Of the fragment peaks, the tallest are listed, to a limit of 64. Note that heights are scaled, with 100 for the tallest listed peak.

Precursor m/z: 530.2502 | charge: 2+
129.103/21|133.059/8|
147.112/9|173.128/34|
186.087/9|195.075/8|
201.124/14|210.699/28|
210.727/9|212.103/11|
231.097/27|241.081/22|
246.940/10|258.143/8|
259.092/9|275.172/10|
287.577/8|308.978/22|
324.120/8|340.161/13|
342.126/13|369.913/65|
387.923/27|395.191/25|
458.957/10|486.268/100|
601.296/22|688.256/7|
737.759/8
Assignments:
| m/z | ion |
|---|---|
| 147.112 | y1 |
| 275.172 | y2 |
| 486.268 | y4 |
| 601.296 | y5 |
| 259.092 | b2 |
| 129.103 | y1-H2O |
| 258.143 | y2-NH3 |
| 241.081 | b2-H2O |
| 342.126 | b3-H2O |
| 231.097 | a2 |
| 340.161 | PNQ internal |
Candidate peptides: {"EETVDPNQK": "high"}
Modifications: none
Calculated monoisotopic mass: 1058.4880 Da
Precursor mass error: -2.0 ppm
Bonds covered: 5 of 8
Source protein: Peptidoglycan-N-acetylmuramic acid deacetylase PdaC (pdaC, O34798)
Protein positions: 270-278
Organism: Bacillus subtilis
Measured neutral mass: 1058.486 Da
Order taken from the database: T3-V4, P6-N7

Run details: Organism of origin: Bacillus subtilis subsp. subtilis str. 168. The sample: strain: 168. Peptides were generated by digestion with trypsin. Run on Q Exactive.